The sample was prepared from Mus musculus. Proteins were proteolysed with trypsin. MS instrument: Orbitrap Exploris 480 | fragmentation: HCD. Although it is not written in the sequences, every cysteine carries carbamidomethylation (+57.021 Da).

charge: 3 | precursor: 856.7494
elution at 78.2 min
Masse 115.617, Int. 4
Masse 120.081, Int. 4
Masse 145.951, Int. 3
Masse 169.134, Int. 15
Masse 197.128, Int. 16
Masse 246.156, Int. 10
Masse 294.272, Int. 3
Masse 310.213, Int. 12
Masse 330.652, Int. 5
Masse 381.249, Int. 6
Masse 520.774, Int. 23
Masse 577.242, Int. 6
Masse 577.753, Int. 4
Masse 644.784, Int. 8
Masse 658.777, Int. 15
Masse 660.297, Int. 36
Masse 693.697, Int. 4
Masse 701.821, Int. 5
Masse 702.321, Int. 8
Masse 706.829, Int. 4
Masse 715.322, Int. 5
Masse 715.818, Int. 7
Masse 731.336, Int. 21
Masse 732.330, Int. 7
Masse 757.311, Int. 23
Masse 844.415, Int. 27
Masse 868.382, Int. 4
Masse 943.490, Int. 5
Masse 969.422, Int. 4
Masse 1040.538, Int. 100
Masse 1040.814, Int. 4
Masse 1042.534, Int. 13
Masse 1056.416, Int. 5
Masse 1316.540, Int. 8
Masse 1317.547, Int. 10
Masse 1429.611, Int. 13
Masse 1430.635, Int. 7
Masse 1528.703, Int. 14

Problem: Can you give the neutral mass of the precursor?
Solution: 2567.226 Da = 3 × (m/z − 1.00728).

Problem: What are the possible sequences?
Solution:
#1 FN(deam)DEHIPDSPYLVPVIAPSDDAR [90%]

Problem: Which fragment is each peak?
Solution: [(246.16, "y2"), (660.30, "y6"), (330.65, "y6^2+"), (731.34, "y7"), (844.42, "y8"), (943.49, "y9"), (1040.54, "y10"), (520.77, "y10^2+"), (757.31, "b6"), (1056.42, "b9"), (577.24, "b10^2+"), (1316.54, "b11"), (658.78, "b11^2+"), (1429.61, "b12"), (715.32, "b12^2+"), (1528.70, "b13"), (169.13, "internal VP-28"), (197.13, "internal VP"), (310.21, "internal LVP"), (381.25, "internal PVIA"), (120.08, "imm F"), (715.82, "b12^2+ iso1"), (1317.55, "b11 iso1")]

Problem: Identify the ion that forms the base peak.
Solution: The signal at m/z 1040.538 corresponds to y10, namely the last 10 residues (PVIAPSDDAR), charge 1+.

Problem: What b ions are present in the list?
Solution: b6, b9, b10, b11, b12 and b13.

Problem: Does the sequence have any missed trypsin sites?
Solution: None were missed.

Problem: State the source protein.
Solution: Filamin-B (Flnb, Q80X90), residues 2266 to 2288.